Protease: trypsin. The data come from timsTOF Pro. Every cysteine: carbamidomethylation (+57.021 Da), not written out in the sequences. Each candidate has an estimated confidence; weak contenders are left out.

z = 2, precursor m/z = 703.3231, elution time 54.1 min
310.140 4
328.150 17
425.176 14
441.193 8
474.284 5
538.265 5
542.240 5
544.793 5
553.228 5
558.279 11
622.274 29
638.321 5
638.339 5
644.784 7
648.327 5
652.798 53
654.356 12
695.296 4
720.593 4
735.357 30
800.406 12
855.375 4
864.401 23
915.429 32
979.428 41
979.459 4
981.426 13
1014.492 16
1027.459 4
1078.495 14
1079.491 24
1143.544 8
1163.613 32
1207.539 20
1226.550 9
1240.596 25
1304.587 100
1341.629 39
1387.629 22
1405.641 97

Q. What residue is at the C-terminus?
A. Arginine, i.e. R.

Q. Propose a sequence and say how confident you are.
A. TPEVDELNM(+15.99)WR [0.99]

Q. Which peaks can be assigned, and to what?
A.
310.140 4 b3-H2O+
328.150 17 b3+
425.176 14 none
441.193 8 internal-PEVD
474.284 5 none
538.265 5 none
542.240 5 b5+
544.793 5 none
553.228 5 none
558.279 11 y4-CH4SO+
622.274 29 y4+
638.321 5 none
638.339 5 none
644.784 7 none
648.327 5 none
652.798 53 y10++
654.356 12 none
695.296 4 none
720.593 4 none
735.357 30 y5+
800.406 12 y6-CH4SO+
855.375 4 none
864.401 23 y6+
915.429 32 y7-CH4SO+
979.428 41 y7+
979.459 4 none
981.426 13 none
1014.492 16 y8-CH4SO+
1027.459 4 none
1078.495 14 y8+
1079.491 24 none
1143.544 8 y9-CH4SO+
1163.613 32 none
1207.539 20 y9+
1226.550 9 none
1240.596 25 y10-CH4SO+
1304.587 100 y10+
1341.629 39 none
1387.629 22 none
1405.641 97 prec+

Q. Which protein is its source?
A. Pentraxin family member (ptx, A0A6M3YVS4, Cyprinus carpio), residues 76 to 86; number of other genes with the same peptide: 3.

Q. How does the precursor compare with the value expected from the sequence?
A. A theoretical m/z of 703.3245 puts the error at -1.9 ppm.